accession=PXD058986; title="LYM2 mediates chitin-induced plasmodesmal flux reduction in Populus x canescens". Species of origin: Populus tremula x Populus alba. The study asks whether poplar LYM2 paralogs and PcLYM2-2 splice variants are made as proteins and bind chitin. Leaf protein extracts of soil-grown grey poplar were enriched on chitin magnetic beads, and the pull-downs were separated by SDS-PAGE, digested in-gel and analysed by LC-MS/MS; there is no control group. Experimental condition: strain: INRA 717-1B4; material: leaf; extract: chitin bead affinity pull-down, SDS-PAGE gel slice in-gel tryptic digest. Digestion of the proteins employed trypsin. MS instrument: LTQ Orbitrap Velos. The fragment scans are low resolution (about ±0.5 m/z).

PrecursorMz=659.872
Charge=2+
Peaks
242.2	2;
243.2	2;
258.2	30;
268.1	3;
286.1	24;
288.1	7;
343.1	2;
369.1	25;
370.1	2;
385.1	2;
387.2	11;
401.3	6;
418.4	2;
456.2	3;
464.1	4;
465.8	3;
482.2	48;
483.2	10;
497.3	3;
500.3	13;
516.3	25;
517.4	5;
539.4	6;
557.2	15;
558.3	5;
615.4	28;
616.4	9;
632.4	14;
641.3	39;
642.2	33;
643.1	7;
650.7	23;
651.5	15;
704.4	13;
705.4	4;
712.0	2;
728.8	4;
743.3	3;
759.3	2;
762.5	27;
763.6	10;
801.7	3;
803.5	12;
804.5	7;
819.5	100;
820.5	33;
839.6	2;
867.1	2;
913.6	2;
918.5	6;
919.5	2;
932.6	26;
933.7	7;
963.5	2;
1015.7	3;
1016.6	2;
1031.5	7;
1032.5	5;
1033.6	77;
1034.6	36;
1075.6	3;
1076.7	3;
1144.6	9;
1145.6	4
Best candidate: (+57.02)-DITLGFVDLLR
How sure: 45%
Alternatives: D(+57.02)ITLGFVDLLR 25%
Measured neutral mass: 1317.729 Da
Peak labels (best match): 819.5 is y_7, 1033.6 is y_9, 482.2 is b_4-H2O, 1034.6 is y_9+i, 820.5 is y_7+i, 258.2 is a_2, 615.4 is y_5, 762.5 is y_6, 932.6 is y_8, 516.3 is y_4, 369.1 is b_3-H2O, 286.1 is b_2, 650.7 is precursor-H2O(2+), 557.2 is b_5, 704.4 is b_6, 500.3 is b_4, 803.5 is b_7, 387.2 is b_3, 763.6 is y_6+i, 483.2 is b_4-H2O+i, 1144.6 is b_10, 616.4 is y_5+i, 288.1 is y_2, 804.5 is b_7+i, 1031.5 is b_9, 933.7 is y_8+i, 918.5 is b_8, 401.3 is y_3, 539.4 is b_5-H2O, 558.3 is b_5+i, 1032.5 is b_9+i, 1145.6 is b_10+i, 705.4 is b_6+i, 268.1 is b_2-H2O, 1015.7 is y_9-H2O, 370.1 is b_3-H2O+i, 919.5 is b_8+i